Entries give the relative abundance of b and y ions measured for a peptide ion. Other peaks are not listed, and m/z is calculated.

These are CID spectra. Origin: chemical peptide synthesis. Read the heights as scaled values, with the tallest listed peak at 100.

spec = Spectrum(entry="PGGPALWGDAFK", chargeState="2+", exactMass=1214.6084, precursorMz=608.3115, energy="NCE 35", moz=[212.103, 294.181, 309.156, 362.177, 365.218, 380.193, 480.245, 493.277, 502.764, 531.274, 537.267, 559.785, 679.356, 723.346, 736.378, 836.430, 851.405, 907.467, 922.442, 1004.520, 1061.542, 1069.510, 1118.563], i=[6, 6, 1, 1, 20, 19, 5, 46, 11, 14, 47, 1, 21, 100, 3, 30, 25, 8, 6, 21, 24, 9, 25], annotation=["b3", "y2", "b4", "y6^2", "y3", "b5", "y4", "b6", "y9^2", "y10^2", "y5", "y11^2", "b7", "y6", "b8", "y7", "b9", "y8", "b10", "y9", "y10", "b11", "y11"])

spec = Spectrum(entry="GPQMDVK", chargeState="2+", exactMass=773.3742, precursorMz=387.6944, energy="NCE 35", moz=[147.113, 155.081, 246.181, 283.140, 310.657, 359.184, 361.208, 414.181, 492.249, 529.208, 620.307, 628.276], i=[8, 7, 100, 5, 7, 16, 8, 4, 33, 97, 31, 8], annotation=["y1", "b2", "y2", "b3", "y5^2", "y6^2", "y3", "b4", "y4", "b5", "y5", "b6"])

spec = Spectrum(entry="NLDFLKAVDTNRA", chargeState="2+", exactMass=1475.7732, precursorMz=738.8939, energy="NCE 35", moz=[228.134, 343.161, 360.199, 437.741, 461.247, 490.230, 559.298, 567.817, 576.274, 603.314, 616.320, 625.330, 675.342, 681.872, 694.370, 731.409, 746.379, 802.446, 874.474, 901.514, 987.558, 1016.541, 1134.627, 1249.654, 1387.733], i=[7, 12, 5, 5, 62, 17, 7, 26, 31, 55, 5, 31, 50, 12, 100, 10, 55, 17, 57, 17, 26, 38, 14, 10, 19], annotation=["b2", "b3", "y3", "y8^2", "y4", "b4", "b10^2", "y10^2", "y5", "b5", "b11^2", "y11^2", "y6", "y12^2", "b12^2", "b6", "y7", "b7", "y8", "b8", "y9", "b9", "y10", "y11", "b12"])

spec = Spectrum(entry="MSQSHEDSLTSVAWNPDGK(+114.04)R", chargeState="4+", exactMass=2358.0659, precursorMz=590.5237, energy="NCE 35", moz=[175.119, 197.107, 219.080, 229.458, 237.643, 286.118, 295.156, 329.498, 343.683, 347.138, 350.640, 353.177, 386.200, 400.704, 408.153, 415.211, 417.257, 434.170, 448.893, 451.669, 474.278, 486.588, 493.744, 508.211, 515.599, 529.262, 553.941, 558.735, 571.229, 578.797, 596.955, 602.251, 622.313, 642.642, 651.785, 671.652, 672.836, 686.358, 687.304, 700.272, 714.338, 729.378, 743.349, 772.894, 780.343, 800.401, 815.299, 830.408, 837.365, 885.891, 894.929, 902.331, 943.405, 963.459, 971.915, 986.480, 1006.975, 1015.415, 1057.517, 1071.004, 1116.463, 1302.563, 1373.600], i=[3, 1, 6, 2, 1, 1, 2, 4, 37, 3, 3, 4, 3, 12, 6, 7, 6, 5, 22, 8, 26, 8, 29, 15, 13, 63, 18, 34, 49, 77, 4, 9, 67, 40, 22, 9, 62, 87, 47, 13, 27, 21, 100, 13, 16, 25, 7, 4, 13, 2, 2, 5, 1, 2, 2, 4, 2, 8, 2, 1, 2, 1, 2], annotation=["y1", "y4^3", "b2", "y5^3", "y3^2", "b5^2", "y4^2", "y7^3", "y5^2", "b3", "b6^2", "y8^3", "y9^3", "y6^2", "b7^2", "y10^3", "y2", "b4", "y11^3", "b8^2", "y3", "y12^3", "y7^2", "b9^2", "y13^3", "y8^2", "y14^3", "b10^2", "b5", "y9^2", "y15^3", "b11^2", "y10^2", "y16^3", "b12^2", "y17^3", "y11^2", "y5", "b13^2", "b6", "y18^3", "y12^2", "y19^3", "y13^2", "b14^2", "y6", "b7", "y14^2", "b15^2", "b16^2", "y15^2", "b8", "b17^2", "y16^2", "b18^2", "y7", "y17^2", "b9", "y8", "y18^2", "b10", "b12", "b13"])

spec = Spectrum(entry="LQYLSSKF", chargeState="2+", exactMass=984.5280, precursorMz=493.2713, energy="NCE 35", moz=[166.086, 242.150, 294.181, 381.213, 405.213, 410.732, 436.729, 468.245, 518.297, 581.329, 605.329, 692.361, 744.393, 820.456, 872.451], i=[19, 41, 5, 5, 16, 16, 3, 17, 9, 19, 3, 5, 100, 19, 3], annotation=["y1", "b2", "y2", "y3", "b3", "b7^2", "y7^2", "y4", "b4", "y5", "b5", "b6", "y6", "b7", "y7"])

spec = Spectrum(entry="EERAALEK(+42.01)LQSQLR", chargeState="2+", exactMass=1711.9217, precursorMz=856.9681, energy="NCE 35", moz=[415.194, 416.262, 485.254, 486.231, 503.294, 522.296, 541.796, 557.268, 614.356, 631.352, 670.352, 727.926, 744.436, 792.447, 799.394, 914.542, 969.500, 1043.584, 1082.584, 1156.668, 1210.643, 1227.706, 1297.675, 1298.743, 1425.733, 1538.817], i=[4, 2, 1, 3, 4, 2, 4, 2, 2, 7, 5, 45, 7, 100, 15, 28, 6, 12, 7, 9, 8, 9, 2, 16, 3, 6], annotation=["b3", "y3", "b8^2", "b4", "y4", "y8^2", "b9^2", "b5", "y10^2", "y5", "b6", "y12^2", "y6", "y13^2", "b7", "y7", "b8", "y8", "b9", "y9", "b10", "y10", "b11", "y11", "b12", "b13"])

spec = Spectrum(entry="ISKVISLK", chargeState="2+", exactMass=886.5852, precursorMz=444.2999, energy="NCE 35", moz=[147.113, 201.123, 260.197, 329.218, 344.242, 347.229, 387.758, 428.287, 460.313, 541.371, 559.381, 628.403, 687.476, 741.487, 774.508], i=[12, 19, 12, 12, 75, 31, 100, 25, 38, 19, 81, 6, 75, 31, 56], annotation=["y1", "b2", "y2", "b3", "y6^2", "y3", "y7^2", "b4", "y4", "b5", "y5", "b6", "y6", "b7", "y7"])

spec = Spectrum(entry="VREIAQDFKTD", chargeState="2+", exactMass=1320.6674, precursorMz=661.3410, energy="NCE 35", moz=[235.092, 256.177, 363.187, 377.174, 385.219, 406.717, 498.303, 510.256, 544.298, 569.341, 594.822, 611.807, 625.283, 697.399, 753.341, 812.426, 824.378, 937.463, 959.495, 1066.505, 1087.589], i=[9, 3, 9, 3, 3, 2, 13, 39, 10, 11, 100, 3, 10, 16, 1, 90, 3, 2, 60, 1, 27], annotation=["y2", "b2", "y3", "y6^2", "b3", "b7^2", "b4", "y4", "b9^2", "b5", "b10^2", "y10^2", "y5", "b6", "y6", "b7", "y7", "y8", "b8", "y9", "b9"])

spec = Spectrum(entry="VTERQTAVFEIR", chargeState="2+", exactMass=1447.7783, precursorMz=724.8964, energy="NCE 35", moz=[288.203, 417.246, 486.267, 560.317, 564.314, 581.299, 614.326, 624.838, 663.382, 675.362, 715.373, 734.420, 786.410, 835.467, 885.479, 963.526, 1032.547, 1161.590, 1274.674], i=[62, 4, 8, 31, 12, 2, 3, 3, 10, 3, 46, 9, 6, 14, 16, 19, 10, 100, 15], annotation=["y2", "y3", "b4", "y9^2", "y4", "b10^2", "b5", "y10^2", "y5", "y11^2", "b6", "y6", "b7", "y7", "b8", "y8", "b9", "b10", "b11"])

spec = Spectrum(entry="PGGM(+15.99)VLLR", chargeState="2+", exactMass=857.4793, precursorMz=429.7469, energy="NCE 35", moz=[155.081, 175.119, 212.103, 288.203, 324.199, 352.710, 359.138, 381.221, 401.287, 458.207, 500.355, 571.291, 647.391, 684.375, 704.412, 761.434], i=[16, 22, 13, 24, 2, 3, 25, 2, 54, 14, 38, 14, 11, 13, 47, 100], annotation=["b2", "y1", "b3", "y2", "y5^2", "y6^2", "b4", "y7^2", "y3", "b5", "y4", "b6", "y5", "b7", "y6", "y7"])

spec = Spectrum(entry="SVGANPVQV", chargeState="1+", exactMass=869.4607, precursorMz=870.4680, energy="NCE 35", moz=[345.213, 429.209, 442.266, 526.262, 556.309, 625.330, 627.346, 684.367, 753.389, 783.436], i=[1, 6, 67, 5, 17, 30, 5, 37, 100, 3], annotation=["y3", "b5", "y4", "b6", "y5", "b7", "y6", "y7", "b8", "y8"])

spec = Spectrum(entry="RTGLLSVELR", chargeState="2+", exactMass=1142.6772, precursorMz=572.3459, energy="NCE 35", moz=[175.119, 271.176, 288.203, 428.262, 541.346, 603.346, 628.378, 716.430, 727.446, 829.514, 856.489, 886.536, 969.573, 987.583], i=[6, 5, 73, 2, 7, 2, 3, 3, 8, 5, 100, 5, 12, 12], annotation=["y1", "b5^2", "y2", "b4", "b5", "y5", "b6", "y6", "b7", "y7", "b8", "y8", "b9", "y9"])

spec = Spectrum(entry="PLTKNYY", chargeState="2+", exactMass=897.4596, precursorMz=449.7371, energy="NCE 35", moz=[182.081, 211.144, 220.647, 344.669, 345.145, 359.200, 440.287, 554.330, 688.330, 717.393, 801.414], i=[27, 21, 1, 2, 31, 17, 40, 1, 100, 35, 21], annotation=["y1", "b2", "b4^2", "y5^2", "y2", "b6^2", "b4", "b5", "y5", "b6", "y6"])

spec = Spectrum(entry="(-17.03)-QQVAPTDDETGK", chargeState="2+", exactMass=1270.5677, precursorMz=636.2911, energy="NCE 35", moz=[240.098, 339.166, 410.203, 431.693, 467.212, 516.746, 549.251, 608.304, 664.278, 765.326, 862.379, 933.416], i=[6, 38, 37, 3, 2, 3, 3, 2, 2, 1, 100, 10], annotation=["b2", "b3", "b4", "y8^2", "y9^2", "y10^2", "y5", "b6", "y6", "y7", "y8", "y9"])